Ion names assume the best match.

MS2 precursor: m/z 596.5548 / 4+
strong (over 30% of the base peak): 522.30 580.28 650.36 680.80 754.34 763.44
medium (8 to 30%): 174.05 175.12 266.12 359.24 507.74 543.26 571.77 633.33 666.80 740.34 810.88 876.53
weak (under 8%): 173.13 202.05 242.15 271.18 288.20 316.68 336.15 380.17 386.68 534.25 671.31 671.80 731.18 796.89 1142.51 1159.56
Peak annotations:
175.12  y1
242.15  internal LQ
266.12  b2
271.18  y2-NH3
288.20  y2
336.15  b6++
359.24  y3
380.17  b3
386.68  b7++
507.74  b9++
522.30  y4
543.26  b10++
571.77  b11++
633.33  y5-NH3
650.36  y5
671.80  b12-H2O++
680.80  b12++
754.34  b13++
763.44  y6
810.88  b14++
876.53  y7
Peptide call: HQNPGHTLEAGW(diox)FLLQYALR (prob. 90%)
Calculated monoisotopic mass: 2382.1869 Da
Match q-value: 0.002
Taxon: Mus musculus
Precursor neutral mass: 2382.190 Da

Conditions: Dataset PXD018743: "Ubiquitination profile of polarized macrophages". The sample was prepared from Mus musculus. The sample: material: macrophages; treatment: lipopolysaccharide; extract: K-ε-GG ubiquitin remnant peptide enrichment. For digestion, trypsin was used. Tandem mass spectra were obtained on Q Exactive by means of HCD fragmentation.